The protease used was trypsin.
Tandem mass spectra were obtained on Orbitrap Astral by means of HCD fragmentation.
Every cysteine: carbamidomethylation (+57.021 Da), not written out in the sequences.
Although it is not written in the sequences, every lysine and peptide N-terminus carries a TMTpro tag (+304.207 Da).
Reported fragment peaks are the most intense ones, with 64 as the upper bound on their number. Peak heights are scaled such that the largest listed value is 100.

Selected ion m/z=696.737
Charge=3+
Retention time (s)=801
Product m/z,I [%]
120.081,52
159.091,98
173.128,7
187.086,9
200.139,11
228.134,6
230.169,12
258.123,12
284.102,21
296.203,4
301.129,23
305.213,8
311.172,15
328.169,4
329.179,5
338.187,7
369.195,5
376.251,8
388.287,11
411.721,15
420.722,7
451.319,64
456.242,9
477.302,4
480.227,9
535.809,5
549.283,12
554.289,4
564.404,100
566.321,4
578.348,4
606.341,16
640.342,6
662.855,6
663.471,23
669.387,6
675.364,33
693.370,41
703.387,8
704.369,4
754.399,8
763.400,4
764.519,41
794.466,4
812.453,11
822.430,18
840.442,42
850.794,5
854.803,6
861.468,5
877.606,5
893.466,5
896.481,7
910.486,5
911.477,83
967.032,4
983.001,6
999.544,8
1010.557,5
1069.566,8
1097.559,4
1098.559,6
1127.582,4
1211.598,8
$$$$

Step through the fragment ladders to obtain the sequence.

The precursor, m/z 696.737 with charge state 3+, has neutral mass 2087.189 Da.

The y ladder begins at 19.018 (water plus a proton) and is read from the C-terminus:
y1 451.319: +432.301 = K(+304.21)
y2 564.404: +113.085 = L/I
y3 663.471: +99.067 = V
y4 764.519: +101.048 = T
y5 877.606: +113.087 = L/I
Difference between MH+ and the last y ion: 1210.59 = a gap, left open

b ions: N-terminus first, starting mass one proton (1.007):
b1 376.251: +375.244 = A with the terminal +304.21
b2 477.302: +101.051 = T
b3 606.341: +129.039 = E
b4 693.370: +87.029 = S
b5 840.442: +147.072 = F
b6 911.477: +71.035 = A
b7 1097.559: +186.082 = W
b8 1211.598: +114.039 = N

The peptide matched here is ATESFAWNITVLK; its mass is calculated as 2087.191 Da. Caveat: nothing in these steps tells L from I.

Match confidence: 99%
Identified fragments: 120.081 is immonium F, 159.091 is immonium W, 200.139 is NI-CO internal, 228.134 is NI internal, 258.123 is AW internal, 301.129 is WN internal, 305.213 is whole tag, 311.172 is NIT-H2O internal, 329.179 is NIT internal, 376.251 is b1, 451.319 is y1, 477.302 is b2, 564.404 is y2, 578.348 is a3, 606.341 is b3, 663.471 is y3, 675.364 is b4-H2O, 693.370 is b4, 764.519 is y4, 822.430 is b5-H2O, 840.442 is b5, 877.606 is y5, 893.466 is b6-H2O, 911.477 is b6, 1069.566 is a7, 1097.559 is b7, 1211.598 is b8